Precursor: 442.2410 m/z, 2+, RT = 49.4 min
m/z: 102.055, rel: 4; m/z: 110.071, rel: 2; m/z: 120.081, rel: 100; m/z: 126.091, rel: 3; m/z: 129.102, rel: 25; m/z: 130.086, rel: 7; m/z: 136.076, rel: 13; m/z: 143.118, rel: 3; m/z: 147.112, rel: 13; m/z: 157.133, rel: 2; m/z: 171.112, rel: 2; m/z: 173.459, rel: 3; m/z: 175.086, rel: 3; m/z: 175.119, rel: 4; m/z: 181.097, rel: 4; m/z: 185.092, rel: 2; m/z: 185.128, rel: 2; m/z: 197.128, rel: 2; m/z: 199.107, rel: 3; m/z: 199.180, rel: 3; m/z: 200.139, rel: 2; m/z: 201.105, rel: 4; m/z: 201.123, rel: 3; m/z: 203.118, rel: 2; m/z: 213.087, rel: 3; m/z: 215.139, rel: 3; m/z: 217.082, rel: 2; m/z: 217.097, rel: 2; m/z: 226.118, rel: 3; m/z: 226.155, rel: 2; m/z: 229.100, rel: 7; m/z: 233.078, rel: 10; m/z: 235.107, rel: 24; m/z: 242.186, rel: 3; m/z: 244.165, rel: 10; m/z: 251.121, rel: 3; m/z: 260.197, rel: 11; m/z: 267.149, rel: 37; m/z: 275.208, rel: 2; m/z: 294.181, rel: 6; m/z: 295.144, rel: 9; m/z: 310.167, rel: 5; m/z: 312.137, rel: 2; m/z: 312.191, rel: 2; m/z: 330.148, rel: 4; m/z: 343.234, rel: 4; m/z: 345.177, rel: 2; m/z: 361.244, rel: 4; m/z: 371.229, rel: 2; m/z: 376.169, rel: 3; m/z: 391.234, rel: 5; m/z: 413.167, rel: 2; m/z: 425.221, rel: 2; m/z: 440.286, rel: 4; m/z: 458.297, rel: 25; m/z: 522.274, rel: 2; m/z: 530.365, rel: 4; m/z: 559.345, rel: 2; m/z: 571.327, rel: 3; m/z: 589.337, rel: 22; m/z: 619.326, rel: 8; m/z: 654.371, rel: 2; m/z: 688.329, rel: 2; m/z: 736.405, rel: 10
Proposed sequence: FFMPTLK
Certainty: very strong
Other possibilities: none close
PTMs: none
Elemental formula: C44H66N8O9S
Theoretical neutral mass: 882.4673 Da
Intensity explained: 68%
Backbone bonds with an ion: 6 of 6
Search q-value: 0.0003
Measured neutral mass: 882.467 Da
Annotated peaks: F immonium at 120.08, a2 at 267.15, y4 at 458.30, y1-H2O at 129.10, y5 at 589.34, y1 at 147.11, y2 at 260.20, y6 at 736.41, b2 at 295.14, y1-NH3 at 130.09, MP internal at 229.10, PTL-H2O internal at 294.18, y4-H2O at 440.29, y3-H2O at 343.23, y3 at 361.24, MPT internal at 330.15, MP-CO internal at 201.11, PT-H2O internal at 181.10, y5-H2O at 571.33, y2-H2O at 242.19, FMP internal at 376.17, TL internal at 215.14, PT internal at 199.11, PTL internal at 312.19, MPT-H2O internal at 312.14, TL-H2O internal at 197.13, PT-CO internal at 171.11

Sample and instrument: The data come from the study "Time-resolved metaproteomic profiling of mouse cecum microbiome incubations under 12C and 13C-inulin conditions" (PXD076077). Digestion was done with trypsin. MS/MS on Orbitrap Fusion, fragmentation by HCD.